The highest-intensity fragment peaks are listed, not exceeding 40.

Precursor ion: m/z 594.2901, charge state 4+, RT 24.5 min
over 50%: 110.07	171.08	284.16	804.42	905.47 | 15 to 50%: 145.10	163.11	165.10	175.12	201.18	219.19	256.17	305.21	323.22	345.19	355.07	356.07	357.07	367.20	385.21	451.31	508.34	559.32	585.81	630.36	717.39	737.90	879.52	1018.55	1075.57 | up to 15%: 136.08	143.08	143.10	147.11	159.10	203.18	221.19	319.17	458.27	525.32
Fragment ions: y1 (175.12) | b6++ (319.17) | immonium H (110.07)
Proposed peptide: IGTVEHEM(+15.99)LHTLGFHHEQSR
Confidence: 30%

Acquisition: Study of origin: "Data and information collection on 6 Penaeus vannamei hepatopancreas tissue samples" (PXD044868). In terms of species, the sample is from Penaeus vannamei. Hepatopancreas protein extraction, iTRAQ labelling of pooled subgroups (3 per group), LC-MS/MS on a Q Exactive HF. The peptides result from digestion with trypsin. Instrument used: Q Exactive HF.